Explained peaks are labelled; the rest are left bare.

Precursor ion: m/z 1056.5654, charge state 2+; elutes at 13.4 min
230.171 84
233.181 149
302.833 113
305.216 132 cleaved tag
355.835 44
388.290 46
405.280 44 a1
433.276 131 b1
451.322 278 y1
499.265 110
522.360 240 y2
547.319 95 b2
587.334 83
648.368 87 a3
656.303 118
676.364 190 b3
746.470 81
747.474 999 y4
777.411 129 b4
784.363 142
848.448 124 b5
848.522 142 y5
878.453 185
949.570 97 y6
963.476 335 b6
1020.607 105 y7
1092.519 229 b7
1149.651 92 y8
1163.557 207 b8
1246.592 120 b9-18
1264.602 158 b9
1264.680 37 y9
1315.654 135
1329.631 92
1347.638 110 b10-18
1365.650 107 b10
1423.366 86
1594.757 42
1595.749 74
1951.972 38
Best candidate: (tmtpro)-QNETADEATTPQAK(tmtpro)
How sure: 99%
Modifications: a TMTpro tag on the N-terminus and a TMTpro tag on K14; Calculated monoisotopic mass: 2111.0992 Da; Error: +8.1 ppm; Explained intensity: 72%; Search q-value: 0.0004; Neutral mass: 2111.116 Da; Residues the ladder does not order: P11-Q12

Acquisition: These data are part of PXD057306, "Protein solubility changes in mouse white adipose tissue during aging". Origin (species): Mus musculus. The study examines how protein solubility (the insoluble proteome) changes in mouse white adipose tissue with aging. Soluble and insoluble tissue fractions were labeled with 18-plex TMT, pooled into one mix, and analyzed as a series of basic pH reverse phase fractions. Sample details: run type: fraction series; material: white adipose tissue; fraction: basic pH reverse phase fraction 12. The protease used was trypsin. Fragmentation by HCD; spectra measured on Q Exactive HF.